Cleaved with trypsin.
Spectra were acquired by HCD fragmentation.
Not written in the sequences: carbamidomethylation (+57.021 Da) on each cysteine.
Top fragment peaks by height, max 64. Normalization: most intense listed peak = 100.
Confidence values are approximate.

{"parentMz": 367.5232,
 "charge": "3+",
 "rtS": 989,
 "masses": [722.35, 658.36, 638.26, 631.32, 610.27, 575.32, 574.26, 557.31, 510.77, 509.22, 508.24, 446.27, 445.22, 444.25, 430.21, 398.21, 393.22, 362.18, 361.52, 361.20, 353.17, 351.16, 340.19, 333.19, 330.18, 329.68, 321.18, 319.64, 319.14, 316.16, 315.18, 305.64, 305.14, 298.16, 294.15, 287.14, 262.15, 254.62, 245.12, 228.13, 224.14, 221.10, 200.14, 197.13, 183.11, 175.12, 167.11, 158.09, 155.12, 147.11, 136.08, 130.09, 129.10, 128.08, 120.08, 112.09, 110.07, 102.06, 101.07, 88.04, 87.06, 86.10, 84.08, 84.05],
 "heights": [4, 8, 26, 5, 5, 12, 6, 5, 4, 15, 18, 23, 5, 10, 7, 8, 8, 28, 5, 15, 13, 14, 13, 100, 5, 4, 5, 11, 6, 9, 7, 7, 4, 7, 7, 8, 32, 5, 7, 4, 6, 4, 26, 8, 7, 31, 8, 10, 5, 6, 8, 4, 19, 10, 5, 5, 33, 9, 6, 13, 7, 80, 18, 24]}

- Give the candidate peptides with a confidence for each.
  - QLHM(+15.99)ELASR | 99%

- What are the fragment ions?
  imm(E-H2O) (84.05) | imm(L/I) (86.10) | a1 (101.07) | imm(E) (102.06) | imm(H) (110.07) | imm(R-NH3) (112.09) | y1-NH3 (158.09) | y1 (175.12) | b2-H2O (224.14) | y2-NH3 (245.12) | b4-H2O²⁺ (254.62) | y2 (262.15) | y3-H2O (315.18) | y3-NH3 (316.16) | b5-H2O²⁺ (319.14) | b5-NH3²⁺ (319.64) | y3 (333.19) | b3-H2O (361.20) | p-H2O³⁺ (361.52) | b3-NH3 (362.18) | y7-CH4SO²⁺ (398.21) | y7²⁺ (430.21) | y4 (446.27) | b4-NH3 (509.22) | y5-H2O (557.31) | b5-NH3 (638.26) | y6-CH4SO (658.36) | y6 (722.35)

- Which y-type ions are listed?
  y1, y2, y3, y4, y6 and y7.

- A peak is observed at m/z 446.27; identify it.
  That's y4 at m/z 446.27, in other words the last 4 residues (LASR), charge 1+.

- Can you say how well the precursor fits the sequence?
  The m/z calculates to 367.5221, so the error is +3.0 ppm.